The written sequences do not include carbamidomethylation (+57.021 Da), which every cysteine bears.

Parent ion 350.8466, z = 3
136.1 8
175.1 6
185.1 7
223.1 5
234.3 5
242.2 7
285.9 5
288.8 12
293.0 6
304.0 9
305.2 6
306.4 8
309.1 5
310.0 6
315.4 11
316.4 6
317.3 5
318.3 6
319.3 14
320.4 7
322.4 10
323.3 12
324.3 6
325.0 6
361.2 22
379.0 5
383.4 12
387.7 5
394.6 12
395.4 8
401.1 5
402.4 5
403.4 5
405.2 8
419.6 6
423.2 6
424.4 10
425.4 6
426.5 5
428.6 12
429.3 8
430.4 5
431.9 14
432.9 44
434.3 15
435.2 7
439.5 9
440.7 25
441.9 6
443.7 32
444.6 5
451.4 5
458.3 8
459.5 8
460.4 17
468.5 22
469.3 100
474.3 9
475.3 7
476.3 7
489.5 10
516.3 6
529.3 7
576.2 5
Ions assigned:
* 185.1 = y1
* 383.4 = y6^2
* 440.7 = y7^2
* 469.3 = y8^2
Match: LGDSHDLQR[Label:13C(6)15N(4)]
Probability correct: 50%
Other possibilities: LATGQEEFR (5%)
Precursor neutral mass: 1049.518 Da

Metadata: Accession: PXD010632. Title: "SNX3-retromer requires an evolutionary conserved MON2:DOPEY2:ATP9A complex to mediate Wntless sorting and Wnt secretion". The sample comes from Homo sapiens. The sample: strain: RPE-1; material: cell lysate; extract: GFP nanotrap immunoprecipitation; silac channels: GFP (light), GFP-SNX3 (medium), GFP-SNX12 (heavy). Digestion of the proteins employed trypsin. The instrument was LTQ Orbitrap Velos, and the fragmentation method was CID. Fragment masses are of low resolution, good to about 0.5 m/z.